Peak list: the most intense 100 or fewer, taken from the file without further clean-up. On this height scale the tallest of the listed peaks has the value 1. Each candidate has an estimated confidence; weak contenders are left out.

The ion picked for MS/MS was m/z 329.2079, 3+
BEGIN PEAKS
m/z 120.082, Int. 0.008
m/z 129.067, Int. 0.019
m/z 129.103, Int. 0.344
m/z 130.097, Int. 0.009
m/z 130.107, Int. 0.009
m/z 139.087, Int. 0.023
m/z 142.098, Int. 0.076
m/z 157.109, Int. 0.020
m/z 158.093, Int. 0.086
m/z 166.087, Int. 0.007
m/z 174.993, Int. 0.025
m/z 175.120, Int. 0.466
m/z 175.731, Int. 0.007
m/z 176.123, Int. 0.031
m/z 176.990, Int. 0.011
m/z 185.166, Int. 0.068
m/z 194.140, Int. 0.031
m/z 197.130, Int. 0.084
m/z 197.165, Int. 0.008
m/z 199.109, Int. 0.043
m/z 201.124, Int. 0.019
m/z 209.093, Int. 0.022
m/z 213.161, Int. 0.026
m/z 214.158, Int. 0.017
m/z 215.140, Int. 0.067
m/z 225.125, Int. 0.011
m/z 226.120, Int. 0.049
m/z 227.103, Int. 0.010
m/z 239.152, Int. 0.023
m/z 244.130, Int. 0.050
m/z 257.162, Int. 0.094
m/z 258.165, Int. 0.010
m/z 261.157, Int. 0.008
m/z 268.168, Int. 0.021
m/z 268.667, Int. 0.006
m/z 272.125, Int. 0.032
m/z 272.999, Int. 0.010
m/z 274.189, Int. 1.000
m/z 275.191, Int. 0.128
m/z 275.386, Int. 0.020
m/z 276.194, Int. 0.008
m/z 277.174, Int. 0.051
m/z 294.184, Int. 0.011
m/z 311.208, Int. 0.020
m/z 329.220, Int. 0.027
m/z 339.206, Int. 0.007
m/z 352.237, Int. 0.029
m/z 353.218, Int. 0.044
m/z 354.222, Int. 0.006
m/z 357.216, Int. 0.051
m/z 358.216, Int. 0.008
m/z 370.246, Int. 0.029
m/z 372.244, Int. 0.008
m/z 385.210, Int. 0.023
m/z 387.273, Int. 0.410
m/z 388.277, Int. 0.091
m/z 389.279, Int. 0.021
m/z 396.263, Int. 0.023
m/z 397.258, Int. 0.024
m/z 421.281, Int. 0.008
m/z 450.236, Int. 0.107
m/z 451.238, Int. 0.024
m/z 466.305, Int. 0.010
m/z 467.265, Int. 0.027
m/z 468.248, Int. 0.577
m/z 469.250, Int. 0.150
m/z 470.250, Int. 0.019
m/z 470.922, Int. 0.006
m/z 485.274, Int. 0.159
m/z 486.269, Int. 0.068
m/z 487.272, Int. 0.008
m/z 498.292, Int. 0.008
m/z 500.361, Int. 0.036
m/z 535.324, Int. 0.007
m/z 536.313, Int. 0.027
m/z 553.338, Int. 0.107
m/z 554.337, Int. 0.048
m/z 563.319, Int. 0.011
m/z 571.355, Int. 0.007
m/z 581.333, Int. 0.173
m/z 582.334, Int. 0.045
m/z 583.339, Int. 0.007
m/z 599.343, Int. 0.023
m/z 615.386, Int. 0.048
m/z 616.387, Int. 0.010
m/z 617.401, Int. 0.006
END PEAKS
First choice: EIKDILVR 0.99
Modified residues: none; Formula: C44H80N12O13; Error: +5.2 ppm; Intensity explained: 69%; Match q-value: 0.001; Measured neutral mass: 984.602 Da
Explained peaks: 157.109 -> y1-H2O+; 158.093 -> y1-NH3+; 175.120 -> y1+; 176.123 -> y1+ isotope; 185.166 -> int. LV-CO; 194.140 -> y3++; 213.161 -> int. LV; 215.140 -> a2+; 225.125 -> b2-H2O+; 244.130 -> int. KD; 257.162 -> y2-NH3+; 258.165 -> y2-NH3+ isotope; 274.189 -> y2+; 275.191 -> y2+ isotope; 276.194 -> y2+ 2nd isotope; 353.218 -> b3-H2O+; 354.222 -> b3-H2O+ isotope; 357.216 -> int. IKD; 358.216 -> int. IKD isotope; 370.246 -> y3-NH3+; 372.244 -> y6++; 387.273 -> y3+; 388.277 -> y3+ isotope; 389.279 -> y3+ 2nd isotope; 468.248 -> b4-H2O+; 469.250 -> b4-H2O+ isotope; 470.250 -> b4-H2O+ 2nd isotope; 500.361 -> y4+; 581.333 -> b5-H2O+; 582.334 -> b5-H2O+ isotope; 583.339 -> b5-H2O+ 2nd isotope; 599.343 -> b5+; 615.386 -> y5+; 616.387 -> y5+ isotope

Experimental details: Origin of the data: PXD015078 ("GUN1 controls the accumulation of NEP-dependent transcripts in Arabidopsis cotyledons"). The material is from Arabidopsis thaliana. Digestion enzyme: trypsin. Data acquired on Q Exactive.